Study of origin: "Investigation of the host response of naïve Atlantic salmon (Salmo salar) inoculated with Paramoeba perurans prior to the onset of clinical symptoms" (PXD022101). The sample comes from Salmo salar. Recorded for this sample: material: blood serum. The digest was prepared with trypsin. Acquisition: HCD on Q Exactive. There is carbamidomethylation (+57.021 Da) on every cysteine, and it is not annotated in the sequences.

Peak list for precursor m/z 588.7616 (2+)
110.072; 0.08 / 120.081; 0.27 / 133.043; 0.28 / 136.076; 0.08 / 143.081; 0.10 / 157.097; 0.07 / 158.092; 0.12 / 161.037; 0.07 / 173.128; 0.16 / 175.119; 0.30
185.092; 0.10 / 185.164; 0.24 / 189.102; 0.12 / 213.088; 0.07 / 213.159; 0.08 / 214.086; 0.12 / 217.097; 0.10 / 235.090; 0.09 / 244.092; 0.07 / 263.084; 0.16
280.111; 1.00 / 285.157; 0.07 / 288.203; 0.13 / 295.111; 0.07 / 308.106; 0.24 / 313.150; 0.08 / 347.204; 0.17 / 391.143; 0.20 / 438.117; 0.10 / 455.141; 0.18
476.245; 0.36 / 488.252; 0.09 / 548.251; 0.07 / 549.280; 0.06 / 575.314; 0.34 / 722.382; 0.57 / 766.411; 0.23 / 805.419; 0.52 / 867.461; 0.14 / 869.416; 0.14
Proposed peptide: CFM[Oxidation]FVETAR
Confidence in the match: 0.99
Molecular formula: C51H77N13O15S2 | Monoisotopic mass: 1175.5104 Da | Precursor mass error: -1.4 ppm | Intensity explained: 64% | Observed mass: 1175.509 Da
Identified fragments: immonium F at 120.081 | a1 at 133.043 | y1-NH3 at 158.092 | y1 at 175.119 | a2 at 280.111 | internal FM[Oxidation] at 295.111 | b2 at 308.106 | y3 at 347.204 | b3-CH4SO at 391.143 | b3 at 455.141 | y4 at 476.245 | y5 at 575.314 | y6 at 722.382 | y7-CH4SO at 805.419 | y7 at 869.416